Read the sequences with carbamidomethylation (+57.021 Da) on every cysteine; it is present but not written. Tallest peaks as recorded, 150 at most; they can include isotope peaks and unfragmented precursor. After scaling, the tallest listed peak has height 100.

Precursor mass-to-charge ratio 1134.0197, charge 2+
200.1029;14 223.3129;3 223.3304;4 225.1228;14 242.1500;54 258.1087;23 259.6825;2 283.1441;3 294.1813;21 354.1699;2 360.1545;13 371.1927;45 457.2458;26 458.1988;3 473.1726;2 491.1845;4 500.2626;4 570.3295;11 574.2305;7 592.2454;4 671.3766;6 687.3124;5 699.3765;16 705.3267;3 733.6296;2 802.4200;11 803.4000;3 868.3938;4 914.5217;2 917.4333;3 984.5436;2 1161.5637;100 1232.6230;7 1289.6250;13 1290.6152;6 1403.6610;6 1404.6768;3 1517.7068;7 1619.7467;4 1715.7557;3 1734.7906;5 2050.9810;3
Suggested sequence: IQEYDTNNGAPFDMTIYFK
Assignment confidence: firm, 99%
Alternative assignments: none in contention
PTMs: none
Chemical formula: C103H147N23O33S
Calculated monoisotopic mass: 2266.0252 Da
Protein: Uncharacterized protein (NVIE_027290, A0A060HPE4)
Position in protein: 145-163
Residues whose order the peaks leave open: I1-Q2, Y4-T6, G9-A10, P11-D13, F18-K19
Explained peaks: b2-NH3 at 225.1228 | b2 at 242.1500 | internal-QE at 258.1087 | y2 at 294.1813 | b3-NH3 at 354.1699 | internal-PFD at 360.1545 | b3 at 371.1927 | y3 at 457.2458 | y4 at 570.3295 | internal-PFDMT at 592.2454 | y5 at 671.3766 | internal-PFDMTI at 705.3267 | y6 at 802.4200 | y9 at 1161.5637 | y11 at 1289.6250 | y12 at 1403.6610 | y13 at 1517.7068

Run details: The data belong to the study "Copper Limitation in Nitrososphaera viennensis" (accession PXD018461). Sample from Nitrososphaera viennensis EN76. Sample conditions: strain: EN76; material: cells; treatment: copper limitation (TETA chelator); time: 13 days; extract: TRIzol protein extract. Digestion of the proteins employed trypsin. Measured on Q Exactive Plus. Fragments with a clear isotope pattern were recalculated as singly charged ions.